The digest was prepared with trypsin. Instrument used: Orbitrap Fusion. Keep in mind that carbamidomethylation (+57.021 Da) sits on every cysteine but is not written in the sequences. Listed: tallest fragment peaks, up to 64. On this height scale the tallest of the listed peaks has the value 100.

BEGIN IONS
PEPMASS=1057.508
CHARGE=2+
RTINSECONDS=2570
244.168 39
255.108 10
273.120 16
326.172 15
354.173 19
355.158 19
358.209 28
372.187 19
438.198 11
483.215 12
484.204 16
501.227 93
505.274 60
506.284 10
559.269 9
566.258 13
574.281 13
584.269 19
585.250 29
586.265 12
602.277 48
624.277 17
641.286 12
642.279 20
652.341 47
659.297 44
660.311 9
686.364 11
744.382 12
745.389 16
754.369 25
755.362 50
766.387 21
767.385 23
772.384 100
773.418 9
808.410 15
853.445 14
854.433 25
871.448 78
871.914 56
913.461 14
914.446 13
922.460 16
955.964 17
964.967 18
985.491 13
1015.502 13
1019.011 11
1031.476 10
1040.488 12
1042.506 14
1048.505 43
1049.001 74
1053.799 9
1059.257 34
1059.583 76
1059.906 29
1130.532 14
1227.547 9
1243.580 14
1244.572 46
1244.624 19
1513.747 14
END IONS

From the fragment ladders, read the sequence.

The precursor is at m/z 1057.508, its charge is 2+, and its neutral mass is 2113.001 Da.

y series (read from the C-terminus; start 19.018, water plus a proton):
y2 244.168: +225.150 = a gap that could be K + P
y3 358.209: +114.041 = N
y4 505.274: +147.065 = F
y5 652.341: +147.067 = F
y6 766.387: +114.046 = N
y7 913.461: +147.074 = F
y(n) 1243.580: +330.119 = a gap, not read here
Final y -> MH+: 870.43 = a gap, not read here

b series, N-terminal residue first, counted from a proton (1.007):
b(n) 273.120: +272.113 = a gap, not read here
b(n) 372.187: +99.067 = V
b(n) 501.227: +129.040 = E
b(n) 602.277: +101.050 = T
b(n) 659.297: +57.020 = G
b(n) 772.384: +113.087 = L/I
b(n) 871.448: +99.064 = V
b(n) 985.491: +114.043 = N

Between the cleavages of b 985.491 and y 913.461, by the precursor mass: 216.06 = a gap that could be D + T, or E + S

These singly charged ions give only part of the sequence: <gap 272.113>VETGLVN<gap 216.06>FNFFN<gap 225.150>. I and L are not distinguished.

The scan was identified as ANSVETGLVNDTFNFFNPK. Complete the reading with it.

ANS accounts for the 272.113 gap (calc. 272.112).
DT accounts for the 216.06 gap (calc. 216.075).
PK accounts for the 225.150 gap (calc. 225.148).
Calculated mass 2113.012 Da; observed 2113.001 Da.

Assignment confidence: 0.99
Marked peaks:
m/z 244.168: y2
m/z 255.108: b3-H2O
m/z 273.120: b3
m/z 354.173: b4-H2O
m/z 355.158: b4-NH3
m/z 358.209: y3
m/z 372.187: b4
m/z 483.215: b5-H2O
m/z 484.204: b5-NH3
m/z 501.227: b5
m/z 505.274: y4
m/z 574.281: a6
m/z 584.269: b6-H2O
m/z 585.250: b6-NH3
m/z 602.277: b6
m/z 641.286: b7-H2O
m/z 642.279: b7-NH3
m/z 652.341: y5
m/z 659.297: b7
m/z 744.382: a8
m/z 754.369: b8-H2O
m/z 755.362: b8-NH3
m/z 766.387: y6
m/z 772.384: b8
m/z 853.445: b9-H2O
m/z 854.433: b9-NH3
m/z 871.448: b9
m/z 871.914: y15^2
m/z 913.461: y7
m/z 955.964: y17-H2O^2
m/z 964.967: y17^2
m/z 985.491: b10
m/z 1048.505: p-H2O^2
m/z 1049.001: p-NH3^2
m/z 1243.580: y10